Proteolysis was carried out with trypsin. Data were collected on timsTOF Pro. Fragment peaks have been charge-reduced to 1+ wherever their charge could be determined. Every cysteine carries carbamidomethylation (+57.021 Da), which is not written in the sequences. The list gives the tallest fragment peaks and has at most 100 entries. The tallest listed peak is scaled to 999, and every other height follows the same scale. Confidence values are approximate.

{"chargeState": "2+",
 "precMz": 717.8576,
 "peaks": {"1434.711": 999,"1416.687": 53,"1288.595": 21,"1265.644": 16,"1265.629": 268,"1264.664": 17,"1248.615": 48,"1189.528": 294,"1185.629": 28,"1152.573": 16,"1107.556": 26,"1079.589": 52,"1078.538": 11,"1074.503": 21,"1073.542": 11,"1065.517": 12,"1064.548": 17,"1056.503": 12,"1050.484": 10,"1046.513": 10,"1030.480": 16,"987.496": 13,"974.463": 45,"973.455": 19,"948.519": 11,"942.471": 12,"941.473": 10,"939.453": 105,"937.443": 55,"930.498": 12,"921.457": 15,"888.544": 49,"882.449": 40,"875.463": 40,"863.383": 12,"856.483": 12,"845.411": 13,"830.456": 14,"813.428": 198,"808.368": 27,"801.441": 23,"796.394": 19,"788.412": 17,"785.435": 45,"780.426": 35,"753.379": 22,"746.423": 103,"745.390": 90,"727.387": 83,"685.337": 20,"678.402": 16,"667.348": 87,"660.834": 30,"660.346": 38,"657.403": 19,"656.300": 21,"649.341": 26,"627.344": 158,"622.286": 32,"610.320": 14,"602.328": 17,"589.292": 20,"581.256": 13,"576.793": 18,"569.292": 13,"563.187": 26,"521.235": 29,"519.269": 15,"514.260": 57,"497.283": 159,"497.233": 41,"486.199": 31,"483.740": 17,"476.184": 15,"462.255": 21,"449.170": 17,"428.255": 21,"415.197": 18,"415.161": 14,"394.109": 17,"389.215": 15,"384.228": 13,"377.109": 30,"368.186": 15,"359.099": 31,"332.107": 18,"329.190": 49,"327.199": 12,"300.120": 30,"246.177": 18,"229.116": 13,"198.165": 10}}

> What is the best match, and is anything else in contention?
DRLELWCTDVK
ID confidence: 99%

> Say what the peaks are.
- y2, 246.177
- b3-NH3, 368.186
- y4, 462.255
- internal-CTDV, 476.184
- b4-NH3, 497.233
- b4, 514.260
- internal-WCTD, 563.187
- b5-NH3, 610.320
- y5, 622.286
- b5, 627.344
- y10^2+, 660.346
- b6-NH3, 796.394
- y6, 808.368
- b6, 813.428
- y7, 921.457
- b7, 973.455
- a8, 1046.513
- y8, 1050.484
- b8-H2O, 1056.503
- b8, 1074.503
- b9, 1189.528
- b10, 1288.595
- precursor, 1434.711

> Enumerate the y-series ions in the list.
y2, y4, y5, y6, y7, y8 and y10.

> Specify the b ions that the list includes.
b4, b5, b6, b7, b8, b9 and b10.